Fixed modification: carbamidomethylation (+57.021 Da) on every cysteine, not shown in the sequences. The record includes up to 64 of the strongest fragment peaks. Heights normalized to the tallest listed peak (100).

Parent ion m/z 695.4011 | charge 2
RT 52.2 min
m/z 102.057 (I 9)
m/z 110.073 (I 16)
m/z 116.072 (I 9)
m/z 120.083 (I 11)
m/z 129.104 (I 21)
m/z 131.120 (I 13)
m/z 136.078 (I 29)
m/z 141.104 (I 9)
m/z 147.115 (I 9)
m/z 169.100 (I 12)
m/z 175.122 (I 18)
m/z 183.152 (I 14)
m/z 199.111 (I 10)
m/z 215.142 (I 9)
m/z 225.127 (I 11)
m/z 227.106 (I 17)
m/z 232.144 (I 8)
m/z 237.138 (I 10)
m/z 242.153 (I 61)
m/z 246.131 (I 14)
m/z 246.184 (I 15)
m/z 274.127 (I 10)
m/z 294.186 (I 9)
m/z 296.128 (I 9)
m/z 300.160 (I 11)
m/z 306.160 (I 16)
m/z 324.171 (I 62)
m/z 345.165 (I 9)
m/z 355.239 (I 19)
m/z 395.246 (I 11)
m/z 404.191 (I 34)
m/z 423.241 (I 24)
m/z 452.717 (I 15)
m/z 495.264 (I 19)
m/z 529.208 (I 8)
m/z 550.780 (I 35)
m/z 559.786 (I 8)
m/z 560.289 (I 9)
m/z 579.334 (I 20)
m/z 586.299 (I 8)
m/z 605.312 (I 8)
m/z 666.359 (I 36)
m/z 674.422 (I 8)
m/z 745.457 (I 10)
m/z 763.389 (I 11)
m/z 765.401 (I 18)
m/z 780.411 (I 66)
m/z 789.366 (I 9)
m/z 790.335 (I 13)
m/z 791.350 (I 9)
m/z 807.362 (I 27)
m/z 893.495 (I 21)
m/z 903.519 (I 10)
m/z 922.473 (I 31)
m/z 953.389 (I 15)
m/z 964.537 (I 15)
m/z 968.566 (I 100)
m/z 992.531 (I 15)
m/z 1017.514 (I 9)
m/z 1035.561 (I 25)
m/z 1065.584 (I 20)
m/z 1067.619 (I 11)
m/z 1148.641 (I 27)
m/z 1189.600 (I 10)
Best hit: LQILN[Deamidated]AAYEVVR
Probability: 0.35
Other candidates: none found
Peak identities:
102.057	imm(E)
136.078	imm(Y)
175.122	y1
225.127	b2-17
242.153	b2
355.239	b3
922.473	y8
1035.561	y9
1148.641	y10

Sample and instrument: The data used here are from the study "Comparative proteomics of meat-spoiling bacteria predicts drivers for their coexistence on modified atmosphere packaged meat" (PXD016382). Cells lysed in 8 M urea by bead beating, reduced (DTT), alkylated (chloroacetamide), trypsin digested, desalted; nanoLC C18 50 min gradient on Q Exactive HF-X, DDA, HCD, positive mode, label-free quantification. Proteins were digested with trypsin. MS2 spectra: HCD, acquired on Q Exactive HF-X.